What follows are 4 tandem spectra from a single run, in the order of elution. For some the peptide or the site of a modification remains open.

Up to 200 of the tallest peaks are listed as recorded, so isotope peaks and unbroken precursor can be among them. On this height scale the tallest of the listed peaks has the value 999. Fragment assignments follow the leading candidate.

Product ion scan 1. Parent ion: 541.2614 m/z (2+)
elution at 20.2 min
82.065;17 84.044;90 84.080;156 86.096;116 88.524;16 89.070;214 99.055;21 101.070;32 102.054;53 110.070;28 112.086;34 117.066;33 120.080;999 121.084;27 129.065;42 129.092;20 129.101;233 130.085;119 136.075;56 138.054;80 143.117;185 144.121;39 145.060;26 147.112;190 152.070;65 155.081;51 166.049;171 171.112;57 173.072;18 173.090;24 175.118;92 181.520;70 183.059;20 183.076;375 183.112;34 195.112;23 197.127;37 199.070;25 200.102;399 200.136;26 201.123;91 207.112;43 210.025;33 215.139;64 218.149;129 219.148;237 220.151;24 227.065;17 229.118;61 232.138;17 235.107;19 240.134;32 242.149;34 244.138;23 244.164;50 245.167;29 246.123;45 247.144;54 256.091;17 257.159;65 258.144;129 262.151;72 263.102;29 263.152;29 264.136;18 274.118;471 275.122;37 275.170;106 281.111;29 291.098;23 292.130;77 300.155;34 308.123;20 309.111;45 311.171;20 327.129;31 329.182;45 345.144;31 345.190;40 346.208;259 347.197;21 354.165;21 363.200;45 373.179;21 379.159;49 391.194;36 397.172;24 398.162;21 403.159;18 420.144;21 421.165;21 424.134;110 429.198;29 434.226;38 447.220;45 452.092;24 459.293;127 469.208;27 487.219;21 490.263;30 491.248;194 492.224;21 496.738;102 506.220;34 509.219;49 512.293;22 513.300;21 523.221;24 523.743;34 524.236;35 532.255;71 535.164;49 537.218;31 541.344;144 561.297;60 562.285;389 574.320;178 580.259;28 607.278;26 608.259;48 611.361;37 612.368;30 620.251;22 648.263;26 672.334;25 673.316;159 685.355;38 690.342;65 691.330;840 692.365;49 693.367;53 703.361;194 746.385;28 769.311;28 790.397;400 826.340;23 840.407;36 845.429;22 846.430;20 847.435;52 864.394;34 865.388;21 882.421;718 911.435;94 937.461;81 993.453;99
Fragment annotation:
- imm(E-H2O), 84.044
- imm(K-NH3), 84.080
- imm(E), 102.054
- a2, 117.066
- imm(F), 120.080
- imm(F)+i, 121.084
- y1-H2O, 129.101
- y1-NH3, 130.085
- b2, 145.060
- y1, 147.112
- y2-NH3, 201.123
- y2, 218.149
- y5^2, 246.123
- a3, 264.136
- b3-H2O, 274.118
- b3-H2O+i, 275.122
- b3, 292.130
- int(VEA), 300.155
- y3-H2O, 329.182
- y3, 347.197
- a4, 363.200
- b4, 391.194
- y4, 434.226
- y5, 491.248
- precursor-H2O^2, 532.255
- y6, 562.285
- y7-H2O, 673.316
- y7, 691.330
- y8, 790.397
- y9, 937.461
Candidate sequences: {"GSFVEAGSQ[Deamidated]AK": "75%", "something else": "25%"}

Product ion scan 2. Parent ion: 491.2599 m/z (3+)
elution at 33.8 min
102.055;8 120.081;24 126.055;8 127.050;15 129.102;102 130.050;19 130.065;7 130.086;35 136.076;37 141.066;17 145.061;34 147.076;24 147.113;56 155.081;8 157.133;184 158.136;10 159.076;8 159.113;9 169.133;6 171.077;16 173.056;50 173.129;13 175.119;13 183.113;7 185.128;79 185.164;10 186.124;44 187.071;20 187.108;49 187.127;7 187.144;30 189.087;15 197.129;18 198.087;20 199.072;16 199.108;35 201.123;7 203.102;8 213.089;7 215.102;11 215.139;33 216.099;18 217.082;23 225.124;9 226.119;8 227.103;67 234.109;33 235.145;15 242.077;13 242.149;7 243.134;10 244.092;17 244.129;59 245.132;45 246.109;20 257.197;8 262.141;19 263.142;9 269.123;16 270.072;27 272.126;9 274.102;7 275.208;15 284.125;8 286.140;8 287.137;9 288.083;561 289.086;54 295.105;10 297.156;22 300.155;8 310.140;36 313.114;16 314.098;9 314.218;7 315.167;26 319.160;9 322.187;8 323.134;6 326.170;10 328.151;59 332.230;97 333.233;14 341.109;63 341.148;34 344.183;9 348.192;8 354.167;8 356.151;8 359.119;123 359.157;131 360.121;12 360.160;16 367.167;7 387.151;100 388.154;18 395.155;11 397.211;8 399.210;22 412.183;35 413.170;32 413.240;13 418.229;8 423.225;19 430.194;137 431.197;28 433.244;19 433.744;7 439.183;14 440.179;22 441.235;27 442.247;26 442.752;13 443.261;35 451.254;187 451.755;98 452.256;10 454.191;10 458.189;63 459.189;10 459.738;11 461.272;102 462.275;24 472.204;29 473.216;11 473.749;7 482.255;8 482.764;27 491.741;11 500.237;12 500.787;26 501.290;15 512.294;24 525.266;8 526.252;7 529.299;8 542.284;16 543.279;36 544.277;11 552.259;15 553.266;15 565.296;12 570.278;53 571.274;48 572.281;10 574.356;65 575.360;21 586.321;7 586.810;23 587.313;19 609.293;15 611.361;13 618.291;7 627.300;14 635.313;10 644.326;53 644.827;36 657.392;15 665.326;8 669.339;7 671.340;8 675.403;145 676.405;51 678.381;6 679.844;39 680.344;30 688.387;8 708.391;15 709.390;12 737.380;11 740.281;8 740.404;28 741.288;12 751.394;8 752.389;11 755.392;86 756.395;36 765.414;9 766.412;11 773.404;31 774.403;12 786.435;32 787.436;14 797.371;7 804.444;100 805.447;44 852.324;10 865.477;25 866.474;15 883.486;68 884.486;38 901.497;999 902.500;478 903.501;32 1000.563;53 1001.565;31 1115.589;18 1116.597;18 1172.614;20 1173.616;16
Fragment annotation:
- imm(E), 102.055
- y1-H2O, 129.102
- y1-NH3, 130.086
- int(N[Deamidated]G-CO), 145.061
- y1, 147.113
- a2, 157.133
- a2+i, 158.136
- int(AN[Deamidated]-CO), 159.076
- int(VP-CO), 169.133
- int(N[Deamidated]G), 173.056
- b2, 185.128
- int(GK), 186.124
- int(AN[Deamidated]), 187.071
- int(DV-CO), 187.108
- int(GK)+i, 187.127
- int(TI-CO), 187.144
- int(VP), 197.129
- int(PE-CO), 199.108
- int(DV), 215.102
- int(TI), 215.139
- int(IE-H2O), 225.124
- int(PE), 227.103
- int(IE), 243.134
- int(AN[Deamidated]G), 244.092
- y2-H2O, 257.197
- int(GDV), 272.126
- y2, 275.208
- int(N[Deamidated]GD), 288.083
- int(N[Deamidated]GD)+i, 289.086
- int(EGK-H2O), 297.156
- b3, 300.155
- int(PET-H2O), 310.140
- y3-H2O, 314.218
- int(EGK), 315.167
- int(VPE), 326.170
- int(PET), 328.151
- y3, 332.230
- y3+i, 333.233
- int(ETI), 344.183
- int(AN[Deamidated]GD), 359.119
- int(AN[Deamidated]GD)+i, 360.121
- int(N[Deamidated]GDV), 387.151
- int(N[Deamidated]GDV)+i, 388.154
- int(PETI), 441.235
- y8-H2O^2, 442.247
- y8-H2O^2+i, 442.752
- y4-H2O, 443.261
- y8^2, 451.254
- y8^2+i, 451.755
- y8^2+2i, 452.256
- b5-H2O, 454.191
- y4, 461.272
- y4+i, 462.275
- b5, 472.204
- y9^2, 500.787
- y9^2+i, 501.290
- b6-H2O, 553.266
- int(PETIE), 570.278
- y5, 574.356
- y5+i, 575.360
- y11^2, 586.810
- y11^2+i, 587.313
- int(PETIEG), 627.300
- y12-H2O^2, 635.313
- y12^2, 644.326
- y12^2+i, 644.827
- y6-H2O, 657.392
- y6, 675.403
- y6+i, 676.405
- y13^2, 679.844
- y13^2+i, 680.344
- y7-H2O, 786.435
- y7-H2O+i, 787.436
- b8, 797.371
- y7, 804.444
- y7+i, 805.447
- y8-H2O, 883.486
- y8-H2O+i, 884.486
- y8, 901.497
- y8+i, 902.500
- y8+2i, 903.501
- y9, 1000.563
- y9+i, 1001.565
- y10, 1115.589
- y10+i, 1116.597
- y11, 1172.614
- y11+i, 1173.616
Candidate sequences: {"IAN[Deamidated]GDVPETIEGKK": "99%"}

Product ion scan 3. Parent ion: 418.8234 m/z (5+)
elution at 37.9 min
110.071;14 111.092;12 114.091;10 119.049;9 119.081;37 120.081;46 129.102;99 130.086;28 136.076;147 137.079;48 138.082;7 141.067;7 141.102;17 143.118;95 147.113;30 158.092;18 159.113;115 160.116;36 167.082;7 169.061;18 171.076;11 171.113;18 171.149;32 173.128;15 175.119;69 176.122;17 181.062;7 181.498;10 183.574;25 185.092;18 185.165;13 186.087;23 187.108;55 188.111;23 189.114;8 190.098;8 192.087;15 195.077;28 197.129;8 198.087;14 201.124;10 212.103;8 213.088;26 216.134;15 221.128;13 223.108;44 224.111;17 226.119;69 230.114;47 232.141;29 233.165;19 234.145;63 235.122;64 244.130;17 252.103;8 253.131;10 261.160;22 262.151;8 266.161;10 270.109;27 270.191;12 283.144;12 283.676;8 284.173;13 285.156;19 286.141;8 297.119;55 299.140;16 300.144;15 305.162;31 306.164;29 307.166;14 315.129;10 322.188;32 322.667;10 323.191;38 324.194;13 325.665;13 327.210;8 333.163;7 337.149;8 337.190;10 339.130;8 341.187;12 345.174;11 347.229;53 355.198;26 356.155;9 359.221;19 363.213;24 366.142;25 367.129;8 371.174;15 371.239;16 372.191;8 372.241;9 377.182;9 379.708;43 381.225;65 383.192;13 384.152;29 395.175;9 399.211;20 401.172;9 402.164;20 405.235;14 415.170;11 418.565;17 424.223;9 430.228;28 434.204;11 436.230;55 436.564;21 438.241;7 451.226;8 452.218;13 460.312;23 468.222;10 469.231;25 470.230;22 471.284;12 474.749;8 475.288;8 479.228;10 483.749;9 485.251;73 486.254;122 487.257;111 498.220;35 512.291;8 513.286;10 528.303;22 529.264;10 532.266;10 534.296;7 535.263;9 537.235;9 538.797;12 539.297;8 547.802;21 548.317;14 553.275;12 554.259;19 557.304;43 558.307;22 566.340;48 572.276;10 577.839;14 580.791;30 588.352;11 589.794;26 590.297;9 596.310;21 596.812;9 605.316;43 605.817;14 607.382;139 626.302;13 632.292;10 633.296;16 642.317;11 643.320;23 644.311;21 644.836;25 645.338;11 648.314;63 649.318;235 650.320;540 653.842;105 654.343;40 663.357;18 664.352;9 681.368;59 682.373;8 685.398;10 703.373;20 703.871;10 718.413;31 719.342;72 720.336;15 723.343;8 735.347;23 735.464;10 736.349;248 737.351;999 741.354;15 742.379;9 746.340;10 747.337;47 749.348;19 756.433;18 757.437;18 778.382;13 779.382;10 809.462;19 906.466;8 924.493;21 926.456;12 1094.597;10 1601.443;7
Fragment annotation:
- imm(H), 110.071
- y1-H2O, 129.102
- y1-NH3, 130.086
- y1, 147.113
- b2-H2O, 169.061
- y2-H2O, 266.161
- y5^2, 283.676
- y2, 284.173
- b3-H2O, 297.119
- b3, 315.129
- y6^2, 341.187
- y3-H2O, 363.213
- y3, 381.225
- b4-H2O, 384.152
- b4, 402.164
- y7^2, 405.235
- y12^3, 436.230
- y12^3+i, 436.564
- b5-NH3, 498.220
- y10-H2O^2, 538.797
- y10-H2O^2+i, 539.297
- y10^2, 547.802
- b6-H2O, 554.259
- y5, 566.340
- y11-H2O^2, 596.310
- y11-H2O^2+i, 596.812
- y11^2, 605.316
- y11^2+i, 605.817
- y12-H2O^2, 644.836
- y12-H2O^2+i, 645.338
- y12^2, 653.842
- y12^2+i, 654.343
- y6, 681.368
- y6+i, 682.373
- y13^2, 703.373
- y13^2+i, 703.871
- y7, 809.462
- y8, 924.493
- y10, 1094.597
Candidate sequences: {"EGQSIGIVPDGIDKN[Deamidated]GKPHK": "90%"}

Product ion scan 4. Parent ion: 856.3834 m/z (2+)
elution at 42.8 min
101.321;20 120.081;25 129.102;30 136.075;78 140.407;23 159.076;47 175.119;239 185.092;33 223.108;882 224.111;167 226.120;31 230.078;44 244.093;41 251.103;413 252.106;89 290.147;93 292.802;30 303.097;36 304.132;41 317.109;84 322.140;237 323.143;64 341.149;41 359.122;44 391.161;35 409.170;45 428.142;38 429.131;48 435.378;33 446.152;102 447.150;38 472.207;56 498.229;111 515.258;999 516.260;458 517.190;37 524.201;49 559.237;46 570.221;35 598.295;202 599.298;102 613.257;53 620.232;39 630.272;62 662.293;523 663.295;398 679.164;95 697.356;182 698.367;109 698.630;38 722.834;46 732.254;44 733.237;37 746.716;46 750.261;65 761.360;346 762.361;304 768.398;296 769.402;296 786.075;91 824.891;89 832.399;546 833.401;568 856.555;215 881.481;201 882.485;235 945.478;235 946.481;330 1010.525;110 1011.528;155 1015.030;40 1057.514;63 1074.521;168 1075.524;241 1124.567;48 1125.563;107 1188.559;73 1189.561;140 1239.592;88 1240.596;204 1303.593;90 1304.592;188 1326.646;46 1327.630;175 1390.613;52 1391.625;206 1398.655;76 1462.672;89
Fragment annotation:
- imm(Y), 136.075
- int(AS), 159.076
- y1, 175.119
- a2, 223.108
- a2+i, 224.111
- int(PQ), 226.120
- int(N[Deamidated]N), 230.078
- int(NE), 244.093
- b2, 251.103
- b2+i, 252.106
- y2, 290.147
- b3-H2O, 304.132
- int(SN[Deamidated]N), 317.109
- b3, 322.140
- b3+i, 323.143
- int(N[Deamidated]NE), 359.122
- b4-H2O, 391.161
- b4, 409.170
- int(SN[Deamidated]NE), 446.152
- y4-NH3, 498.229
- y4, 515.258
- y4+i, 516.260
- b5, 524.201
- y5-CH4SO, 598.295
- y5-CH4SO+i, 599.298
- b6-H2O, 620.232
- y5, 662.293
- y5+i, 663.295
- b7-NH3, 750.261
- y6, 761.360
- y6+i, 762.361
- y7-CH4SO, 768.398
- y7-CH4SO+i, 769.402
- y7, 832.399
- y7+i, 833.401
- y8-CH4SO, 881.481
- y8, 945.478
- y9-CH4SO, 1010.525
- y9, 1074.521
- y10-CH4SO, 1124.567
- y10, 1188.559
- y11-CH4SO, 1239.592
- y11, 1303.593
- y12, 1390.613
Candidate sequences: {"SYASN[Deamidated]NELAVM[Oxidation]PQDR": "85%", "SYASNN[Deamidated]ELAVM[Oxidation]PQDR": "15%"}
Organism: Pisum sativum

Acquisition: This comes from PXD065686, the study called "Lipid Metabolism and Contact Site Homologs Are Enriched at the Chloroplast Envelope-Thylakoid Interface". Species: Lathyrus oleraceus. Pea chloroplasts were lysed, and membranes were separated on discontinuous then continuous sucrose gradients. Fractions were TCA-precipitated, gel-loaded and digested in-gel with trypsin. Peptides were run by nano-LC-MS/MS on a CSH C18 column with an Orbitrap Eclipse and searched with Mascot. Sample conditions: material: chloroplast membrane fraction; extract: sucrose gradient membrane fraction, in-gel tryptic digest. Protein digestion was performed with trypsin. Instrument = Orbitrap Eclipse.